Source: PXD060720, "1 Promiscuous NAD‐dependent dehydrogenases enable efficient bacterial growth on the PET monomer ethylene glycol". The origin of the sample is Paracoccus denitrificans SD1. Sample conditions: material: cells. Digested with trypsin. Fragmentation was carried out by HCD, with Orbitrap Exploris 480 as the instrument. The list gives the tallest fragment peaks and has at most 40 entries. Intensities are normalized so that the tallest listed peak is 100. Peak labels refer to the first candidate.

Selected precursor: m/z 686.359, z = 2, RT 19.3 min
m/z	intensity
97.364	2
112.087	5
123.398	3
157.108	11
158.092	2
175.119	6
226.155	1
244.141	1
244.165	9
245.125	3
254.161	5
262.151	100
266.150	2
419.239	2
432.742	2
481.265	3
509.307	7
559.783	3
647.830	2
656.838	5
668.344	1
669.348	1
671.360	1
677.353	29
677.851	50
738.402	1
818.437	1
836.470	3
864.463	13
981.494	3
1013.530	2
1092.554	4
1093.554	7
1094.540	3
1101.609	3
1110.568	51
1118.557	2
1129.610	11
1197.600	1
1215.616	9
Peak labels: [(175.119, "y1"), (262.151, "y2"), (818.437, "y8"), (981.494, "y9"), (1118.557, "y10"), (559.783, "y10^2+"), (1215.616, "y11"), (254.161, "b2"), (738.402, "b6"), (419.239, "b7^2+"), (1110.568, "b10"), (1197.600, "b11"), (157.108, "y1-H2O"), (158.092, "y1-NH3"), (244.141, "y2-H2O"), (245.125, "y2-NH3"), (1092.554, "b10-H2O"), (677.353, "parent-H2O^2+"), (677.851, "parent-NH3^2+"), (112.087, "Imm-R-NH3")]
Best hit: RPHYAIVASDSR (prob. 99%)
Mods: none; Matched intensity: 78%; Bond coverage: 8 of 11; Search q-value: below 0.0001; From protein: Small ribosomal subunit protein bS16 (rpsP, A1B8V3); Protein positions: 15-26